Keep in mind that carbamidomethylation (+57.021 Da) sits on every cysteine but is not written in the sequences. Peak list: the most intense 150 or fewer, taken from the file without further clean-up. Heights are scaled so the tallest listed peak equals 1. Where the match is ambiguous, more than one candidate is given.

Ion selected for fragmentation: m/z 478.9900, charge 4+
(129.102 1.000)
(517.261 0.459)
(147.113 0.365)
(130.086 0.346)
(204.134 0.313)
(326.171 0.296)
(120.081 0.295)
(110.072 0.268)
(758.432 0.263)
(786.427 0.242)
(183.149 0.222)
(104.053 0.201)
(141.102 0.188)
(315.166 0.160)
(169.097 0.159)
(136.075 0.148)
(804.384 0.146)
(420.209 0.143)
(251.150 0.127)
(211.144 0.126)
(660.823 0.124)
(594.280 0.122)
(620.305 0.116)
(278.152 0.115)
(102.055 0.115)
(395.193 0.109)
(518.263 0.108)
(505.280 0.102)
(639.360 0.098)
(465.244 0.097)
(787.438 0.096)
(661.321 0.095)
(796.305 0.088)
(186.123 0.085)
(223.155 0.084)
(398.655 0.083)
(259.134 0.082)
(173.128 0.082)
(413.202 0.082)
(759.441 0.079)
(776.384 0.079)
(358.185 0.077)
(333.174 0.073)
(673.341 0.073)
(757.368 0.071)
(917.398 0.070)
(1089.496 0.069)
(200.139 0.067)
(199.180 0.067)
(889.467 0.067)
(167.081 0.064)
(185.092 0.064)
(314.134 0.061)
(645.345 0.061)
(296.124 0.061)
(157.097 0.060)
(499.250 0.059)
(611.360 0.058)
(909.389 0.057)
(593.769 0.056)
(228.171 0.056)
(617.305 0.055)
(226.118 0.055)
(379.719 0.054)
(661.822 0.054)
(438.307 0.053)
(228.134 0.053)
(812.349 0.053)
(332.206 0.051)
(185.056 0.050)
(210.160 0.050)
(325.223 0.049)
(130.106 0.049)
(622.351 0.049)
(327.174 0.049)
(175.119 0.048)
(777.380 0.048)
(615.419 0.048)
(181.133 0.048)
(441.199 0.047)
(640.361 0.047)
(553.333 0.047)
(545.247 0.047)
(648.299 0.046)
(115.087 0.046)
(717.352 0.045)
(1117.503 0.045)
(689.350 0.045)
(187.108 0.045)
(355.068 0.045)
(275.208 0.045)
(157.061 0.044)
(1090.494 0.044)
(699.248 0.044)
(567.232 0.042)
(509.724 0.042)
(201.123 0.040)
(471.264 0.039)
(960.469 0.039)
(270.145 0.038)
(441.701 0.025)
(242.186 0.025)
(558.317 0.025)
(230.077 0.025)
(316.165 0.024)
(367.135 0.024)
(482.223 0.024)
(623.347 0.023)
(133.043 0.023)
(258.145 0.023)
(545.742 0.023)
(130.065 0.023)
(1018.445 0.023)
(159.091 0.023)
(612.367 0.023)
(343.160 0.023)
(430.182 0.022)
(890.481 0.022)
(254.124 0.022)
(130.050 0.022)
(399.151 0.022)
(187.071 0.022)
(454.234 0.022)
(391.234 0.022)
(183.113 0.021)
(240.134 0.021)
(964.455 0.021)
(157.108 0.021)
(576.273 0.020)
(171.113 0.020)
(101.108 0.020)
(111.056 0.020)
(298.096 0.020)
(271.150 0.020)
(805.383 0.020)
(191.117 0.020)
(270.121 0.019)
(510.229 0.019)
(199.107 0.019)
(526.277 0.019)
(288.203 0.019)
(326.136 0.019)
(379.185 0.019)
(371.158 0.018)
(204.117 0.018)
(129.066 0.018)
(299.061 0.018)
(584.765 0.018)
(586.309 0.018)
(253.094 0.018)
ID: KVPLDSSPATCHN[Deamidated]NIMK (strong); or KVPLDSSPATCHNN[Deamidated]IMK (very weak)
The site of the modification is ambiguous.
Molecular formula: C80H133N23O27S2; Theoretical neutral mass: 1911.9183 Da; Intensity explained: 34%; Backbone bonds with an ion: 14 of 16; Observed mass: 1911.931 Da; Order taken from the database: K1-V2
Ion assignments under the best match: y1 = 147.113 | y2 = 278.152 | y3 = 391.234 | y4 = 505.280 | y5 = 620.305 | y6 = 757.368 | y6²⁺ = 379.185 | y7 = 917.398 | y8 = 1018.445 | y8²⁺ = 509.724 | y9²⁺ = 545.247 | y10²⁺ = 593.769 | b2 = 228.171 | b3 = 325.223 | b4 = 438.307 | b5 = 553.333 | y1-H2O = 129.102 | y1-NH3 = 130.086 | y10-H2O²⁺ = 584.765 | b2-H2O = 210.160 | b2-NH3 = 211.144 | b6-H2O = 622.351 | b6-NH3 = 623.347 | a1 = 101.108 | int. PAT = 270.145 | int. PLD = 326.171 | int. N[Deamidated]NI = 343.160 | int. HN[Deamidated]N = 367.135 | int. PLDS = 413.202 | int. PATCH = 567.232 | imm. M = 104.053 | imm. H = 110.072 | imm. C(cam) = 133.043 | int. PLD+i = 327.174 | y8²⁺+i = 510.229

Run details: The sample was taken from Homo sapiens. Sample details: strain: HUVEC (primary human umbilical vein endothelial cells); material: cell culture supernatant (secretome); treatment: interleukin-1 beta; method: shotgun LC-MS/MS, Q Exactive. Protein digestion was performed with trypsin. Fragmented using HCD.